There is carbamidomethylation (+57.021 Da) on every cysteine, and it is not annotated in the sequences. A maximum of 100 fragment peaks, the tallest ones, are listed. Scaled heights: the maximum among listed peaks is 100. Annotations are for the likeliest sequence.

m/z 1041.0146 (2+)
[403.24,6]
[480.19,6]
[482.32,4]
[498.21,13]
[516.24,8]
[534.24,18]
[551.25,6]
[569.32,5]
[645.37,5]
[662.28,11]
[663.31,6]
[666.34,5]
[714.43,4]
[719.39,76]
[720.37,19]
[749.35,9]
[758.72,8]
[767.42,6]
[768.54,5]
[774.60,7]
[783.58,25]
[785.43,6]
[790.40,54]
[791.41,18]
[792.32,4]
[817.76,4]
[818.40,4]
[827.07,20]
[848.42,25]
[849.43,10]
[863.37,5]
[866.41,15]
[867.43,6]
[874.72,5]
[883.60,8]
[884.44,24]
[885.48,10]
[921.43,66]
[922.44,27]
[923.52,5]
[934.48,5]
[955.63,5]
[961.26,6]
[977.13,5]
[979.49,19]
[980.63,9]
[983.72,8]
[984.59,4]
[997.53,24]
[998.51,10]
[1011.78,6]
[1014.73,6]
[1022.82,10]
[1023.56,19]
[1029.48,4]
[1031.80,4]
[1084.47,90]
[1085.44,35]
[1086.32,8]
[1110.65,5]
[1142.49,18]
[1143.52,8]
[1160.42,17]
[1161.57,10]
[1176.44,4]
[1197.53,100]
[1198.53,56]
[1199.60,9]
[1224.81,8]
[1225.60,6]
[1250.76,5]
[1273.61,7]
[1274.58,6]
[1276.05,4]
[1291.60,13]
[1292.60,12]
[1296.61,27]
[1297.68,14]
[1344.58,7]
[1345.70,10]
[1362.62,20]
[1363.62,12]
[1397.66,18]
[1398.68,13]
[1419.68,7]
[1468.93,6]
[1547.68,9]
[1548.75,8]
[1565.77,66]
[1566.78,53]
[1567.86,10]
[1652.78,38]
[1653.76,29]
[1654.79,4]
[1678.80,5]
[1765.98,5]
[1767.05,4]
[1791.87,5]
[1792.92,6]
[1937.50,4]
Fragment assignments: y3+ = 403.24 | y4+ = 534.24 | y5+ = 662.28 | y6+ = 719.39 | y7+ = 790.40 | y8+ = 921.43 | y9+ = 1084.47 | y10+ = 1197.53 | y11+ = 1296.61 | y12+ = 1397.66 | y14+ = 1565.77 | y14++ = 783.58 | y15+ = 1652.78 | y15++ = 827.07 | y16+ = 1765.98 | y16++ = 883.60 | b7+ = 785.43 | b8+ = 884.44 | b9+ = 997.53 | b11+ = 1291.60 | b12+ = 1362.62 | b13+ = 1419.68 | b14+ = 1547.68 | b15+ = 1678.80 | b16+ = 1791.87 | y5-NH3+ = 645.37 | b4-H2O+ = 498.21 | b6-H2O+ = 666.34 | b7-H2O+ = 767.42 | b8-H2O+ = 866.41 | b9-H2O+ = 979.49 | b10-H2O+ = 1142.49 | b11-H2O+ = 1273.61 | b12-H2O+ = 1344.58 | y5+ M+1 = 663.31 | y6+ M+1 = 720.37 | y7+ M+1 = 791.41 | b8+ M+1 = 885.48 | y8+ M+1 = 922.44 | b9-H2O+ M+1 = 980.63 | b9+ M+1 = 998.51 | y9+ M+1 = 1085.44 | b10-H2O+ M+1 = 1143.52 | y10+ M+1 = 1198.53 | b11-H2O+ M+1 = 1274.58 | b11+ M+1 = 1292.60 | y11+ M+1 = 1297.68 | b12+ M+1 = 1363.62 | y12+ M+1 = 1398.68 | y14+ M+1 = 1566.78 | y15+ M+1 = 1653.76 | y16+ M+1 = 1767.05 | b16+ M+1 = 1792.92
Match: EWISPATVLYMAGQMLDR (0.99)
Mods: none
Chemical formula: C93H145N23O27S2
Monoisotopic mass: 2080.0122 Da
Error: +1.2 ppm
Backbone bonds with an ion: 14 of 17
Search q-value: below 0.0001

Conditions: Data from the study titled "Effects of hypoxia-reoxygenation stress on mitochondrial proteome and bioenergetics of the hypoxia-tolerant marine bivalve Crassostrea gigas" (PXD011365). The sample was taken from Magallana gigas. Sample conditions: material: gill mitochondria; extract: phosphoprotein-enriched mitochondrial proteins. Cleavage enzyme: trypsin. Fragment ions were generated by CID. Fragments were measured at unit resolution, so match them within 0.5 m/z.